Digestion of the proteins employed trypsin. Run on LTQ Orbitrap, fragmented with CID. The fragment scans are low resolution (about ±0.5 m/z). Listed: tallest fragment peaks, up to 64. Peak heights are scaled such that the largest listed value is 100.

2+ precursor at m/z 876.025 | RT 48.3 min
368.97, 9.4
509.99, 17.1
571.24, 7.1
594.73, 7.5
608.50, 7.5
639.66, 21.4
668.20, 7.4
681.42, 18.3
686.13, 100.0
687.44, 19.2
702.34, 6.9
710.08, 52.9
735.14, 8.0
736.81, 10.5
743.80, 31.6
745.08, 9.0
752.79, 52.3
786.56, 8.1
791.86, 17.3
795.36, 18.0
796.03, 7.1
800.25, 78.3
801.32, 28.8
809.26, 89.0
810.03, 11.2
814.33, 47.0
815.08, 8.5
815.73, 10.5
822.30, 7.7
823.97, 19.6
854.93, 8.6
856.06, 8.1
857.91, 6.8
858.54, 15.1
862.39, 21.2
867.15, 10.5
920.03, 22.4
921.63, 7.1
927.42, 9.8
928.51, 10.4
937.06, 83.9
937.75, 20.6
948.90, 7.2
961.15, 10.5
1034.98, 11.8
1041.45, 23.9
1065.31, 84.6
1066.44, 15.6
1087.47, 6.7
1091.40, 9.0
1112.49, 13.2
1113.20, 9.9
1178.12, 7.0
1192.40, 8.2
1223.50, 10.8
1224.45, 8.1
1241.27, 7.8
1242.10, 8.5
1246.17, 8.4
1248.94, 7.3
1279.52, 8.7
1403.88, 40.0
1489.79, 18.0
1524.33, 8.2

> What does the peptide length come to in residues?
Number of residues: 16.

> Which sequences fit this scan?
- ILGIIEANLKPLQTLD | almost certain, 99%

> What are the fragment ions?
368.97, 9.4 [unknown]
509.99, 17.1 [unknown]
571.24, 7.1 [y5-H2O]
594.73, 7.5 [unknown]
608.50, 7.5 [unknown]
639.66, 21.4 [unknown]
668.20, 7.4 [y6-H2O]
681.42, 18.3 [unknown]
686.13, 100.0 [y6]
687.44, 19.2 [unknown]
702.34, 6.9 [b13++]
710.08, 52.9 [b7]
735.14, 8.0 [unknown]
736.81, 10.5 [unknown]
743.80, 31.6 [unknown]
745.08, 9.0 [unknown]
752.79, 52.3 [b14++]
786.56, 8.1 [unknown]
791.86, 17.3 [unknown]
795.36, 18.0 [unknown]
796.03, 7.1 [unknown]
800.25, 78.3 [unknown]
801.32, 28.8 [unknown]
809.26, 89.0 [b15++]
810.03, 11.2 [unknown]
814.33, 47.0 [y7]
815.08, 8.5 [unknown]
815.73, 10.5 [unknown]
822.30, 7.7 [unknown]
823.97, 19.6 [unknown]
854.93, 8.6 [unknown]
856.06, 8.1 [unknown]
857.91, 6.8 [unknown]
858.54, 15.1 [unknown]
862.39, 21.2 [unknown]
867.15, 10.5 [precursor-H2O++]
920.03, 22.4 [unknown]
921.63, 7.1 [unknown]
927.42, 9.8 [y8]
928.51, 10.4 [unknown]
937.06, 83.9 [unknown]
937.75, 20.6 [unknown]
948.90, 7.2 [unknown]
961.15, 10.5 [unknown]
1034.98, 11.8 [unknown]
1041.45, 23.9 [y9]
1065.31, 84.6 [b10]
1066.44, 15.6 [b10 M+1]
1087.47, 6.7 [unknown]
1091.40, 9.0 [unknown]
1112.49, 13.2 [y10]
1113.20, 9.9 [unknown]
1178.12, 7.0 [unknown]
1192.40, 8.2 [unknown]
1223.50, 10.8 [y11-H2O]
1224.45, 8.1 [y11-H2O M+1]
1241.27, 7.8 [unknown]
1242.10, 8.5 [unknown]
1246.17, 8.4 [unknown]
1248.94, 7.3 [unknown]
1279.52, 8.7 [unknown]
1403.88, 40.0 [b13]
1489.79, 18.0 [unknown]
1524.33, 8.2 [unknown]

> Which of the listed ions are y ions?
y6, y7, y8, y9 and y10.

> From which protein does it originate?
Cytidylate kinase (cmk, A0A2T5ILL2), residues 215 to 230.

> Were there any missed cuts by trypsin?
Missed cleavages: none.